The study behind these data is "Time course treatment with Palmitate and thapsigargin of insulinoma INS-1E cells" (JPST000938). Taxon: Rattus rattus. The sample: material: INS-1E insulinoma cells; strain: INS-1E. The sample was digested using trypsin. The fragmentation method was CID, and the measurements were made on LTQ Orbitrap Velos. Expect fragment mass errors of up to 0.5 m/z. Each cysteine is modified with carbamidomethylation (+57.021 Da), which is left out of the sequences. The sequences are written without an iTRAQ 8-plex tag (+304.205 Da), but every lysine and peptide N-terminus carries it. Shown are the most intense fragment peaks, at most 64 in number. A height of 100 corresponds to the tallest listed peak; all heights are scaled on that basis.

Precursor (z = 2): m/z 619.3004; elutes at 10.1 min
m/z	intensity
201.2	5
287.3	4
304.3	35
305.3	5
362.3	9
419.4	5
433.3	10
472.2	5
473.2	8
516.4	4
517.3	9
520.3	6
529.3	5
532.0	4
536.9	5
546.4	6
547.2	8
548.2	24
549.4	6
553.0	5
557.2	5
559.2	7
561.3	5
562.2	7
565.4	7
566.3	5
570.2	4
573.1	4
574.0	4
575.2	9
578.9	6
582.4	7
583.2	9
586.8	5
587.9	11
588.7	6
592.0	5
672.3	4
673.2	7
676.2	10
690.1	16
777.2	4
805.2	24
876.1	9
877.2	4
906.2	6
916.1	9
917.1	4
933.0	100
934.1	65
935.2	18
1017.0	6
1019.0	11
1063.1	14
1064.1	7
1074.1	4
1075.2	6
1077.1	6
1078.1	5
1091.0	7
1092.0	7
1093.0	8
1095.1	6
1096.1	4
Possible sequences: {"GGEQEEER": "confident"}
Elemental formula: C42[13C]7H80N15[15N]O21
Precursor error: -2.2 ppm
Intensity explained: 30%
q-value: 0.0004
Precursor neutral mass: 1236.586 Da
Residues the ladder does not order: G2-E3
What each peak is: 304.3 [y2+] | 548.2 [b3+] | 805.2 [b5+] | 690.1 [y5+] | 1063.1 [b7+] | 433.3 [y3+] | 676.2 [b4+] | 876.1 [y7+] | 362.3 [b1+] | 562.2 [y4+] | 1064.1 [b7+ isotope] | 673.2 [y5-NH3+] | 549.4 [b3+ isotope] | 520.3 [a3+] | 672.3 [y5-H2O+] | 877.2 [y7+ isotope]